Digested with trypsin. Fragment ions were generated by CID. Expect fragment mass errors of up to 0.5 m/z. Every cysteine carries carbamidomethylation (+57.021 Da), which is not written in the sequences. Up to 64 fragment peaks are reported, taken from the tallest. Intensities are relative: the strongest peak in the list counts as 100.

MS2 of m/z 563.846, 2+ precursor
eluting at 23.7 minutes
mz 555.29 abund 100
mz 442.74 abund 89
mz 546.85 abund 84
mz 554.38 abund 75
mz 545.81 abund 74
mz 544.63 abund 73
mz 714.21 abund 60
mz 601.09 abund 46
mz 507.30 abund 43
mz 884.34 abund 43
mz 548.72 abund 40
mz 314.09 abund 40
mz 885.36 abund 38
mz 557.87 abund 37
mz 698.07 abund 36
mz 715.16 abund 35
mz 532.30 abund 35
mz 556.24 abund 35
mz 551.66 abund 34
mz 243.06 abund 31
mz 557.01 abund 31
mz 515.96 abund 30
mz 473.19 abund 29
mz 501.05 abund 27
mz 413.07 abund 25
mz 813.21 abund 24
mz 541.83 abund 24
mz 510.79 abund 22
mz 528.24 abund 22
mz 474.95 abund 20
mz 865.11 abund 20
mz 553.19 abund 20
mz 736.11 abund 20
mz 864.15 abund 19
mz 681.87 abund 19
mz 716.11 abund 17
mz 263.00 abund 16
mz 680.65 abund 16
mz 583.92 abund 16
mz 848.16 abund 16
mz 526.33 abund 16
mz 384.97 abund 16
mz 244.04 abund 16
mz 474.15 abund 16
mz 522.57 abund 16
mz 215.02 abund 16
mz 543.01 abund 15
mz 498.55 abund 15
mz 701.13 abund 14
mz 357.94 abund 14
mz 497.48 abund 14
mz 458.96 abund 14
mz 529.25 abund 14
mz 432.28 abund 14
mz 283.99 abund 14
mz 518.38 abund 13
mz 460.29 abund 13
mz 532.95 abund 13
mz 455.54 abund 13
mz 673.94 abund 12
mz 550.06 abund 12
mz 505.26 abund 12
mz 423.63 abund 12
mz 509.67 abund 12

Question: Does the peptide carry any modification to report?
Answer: The answer is no.

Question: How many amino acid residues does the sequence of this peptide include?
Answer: Length: 10 residues.

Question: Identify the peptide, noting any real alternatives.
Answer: IEAVIQTKPK
Est. probability: 99%

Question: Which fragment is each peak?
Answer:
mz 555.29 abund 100 [n/a]
mz 442.74 abund 89 [y8^2]
mz 546.85 abund 84 [n/a]
mz 554.38 abund 75 [p-18^2]
mz 545.81 abund 74 [n/a]
mz 544.63 abund 73 [n/a]
mz 714.21 abund 60 [y6]
mz 601.09 abund 46 [y5]
mz 507.30 abund 43 [y9^2]
mz 884.34 abund 43 [y8]
mz 548.72 abund 40 [n/a]
mz 314.09 abund 40 [b3]
mz 885.36 abund 38 [n/a]
mz 557.87 abund 37 [n/a]
mz 698.07 abund 36 [n/a]
mz 715.16 abund 35 [y6 iso1]
mz 532.30 abund 35 [n/a]
mz 556.24 abund 35 [n/a]
mz 551.66 abund 34 [n/a]
mz 243.06 abund 31 [b2]
mz 557.01 abund 31 [n/a]
mz 515.96 abund 30 [n/a]
mz 473.19 abund 29 [y4]
mz 501.05 abund 27 [n/a]
mz 413.07 abund 25 [b4]
mz 813.21 abund 24 [y7]
mz 541.83 abund 24 [n/a]
mz 510.79 abund 22 [n/a]
mz 528.24 abund 22 [n/a]
mz 474.95 abund 20 [n/a]
mz 865.11 abund 20 [n/a]
mz 553.19 abund 20 [n/a]
mz 736.11 abund 20 [n/a]
mz 864.15 abund 19 [n/a]
mz 681.87 abund 19 [n/a]
mz 716.11 abund 17 [n/a]
mz 263.00 abund 16 [n/a]
mz 680.65 abund 16 [n/a]
mz 583.92 abund 16 [n/a]
mz 848.16 abund 16 [n/a]
mz 526.33 abund 16 [b5]
mz 384.97 abund 16 [n/a]
mz 244.04 abund 16 [n/a]
mz 474.15 abund 16 [n/a]
mz 522.57 abund 16 [n/a]
mz 215.02 abund 16 [a2]
mz 543.01 abund 15 [n/a]
mz 498.55 abund 15 [n/a]
mz 701.13 abund 14 [n/a]
mz 357.94 abund 14 [n/a]
mz 497.48 abund 14 [n/a]
mz 458.96 abund 14 [n/a]
mz 529.25 abund 14 [n/a]
mz 432.28 abund 14 [n/a]
mz 283.99 abund 14 [n/a]
mz 518.38 abund 13 [n/a]
mz 460.29 abund 13 [n/a]
mz 532.95 abund 13 [n/a]
mz 455.54 abund 13 [n/a]
mz 673.94 abund 12 [n/a]
mz 550.06 abund 12 [n/a]
mz 505.26 abund 12 [n/a]
mz 423.63 abund 12 [n/a]
mz 509.67 abund 12 [n/a]

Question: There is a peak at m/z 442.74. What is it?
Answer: m/z: 442.74 | Ion: y8^2 | Description: the last 8 residues (AVIQTKPK), charge 2+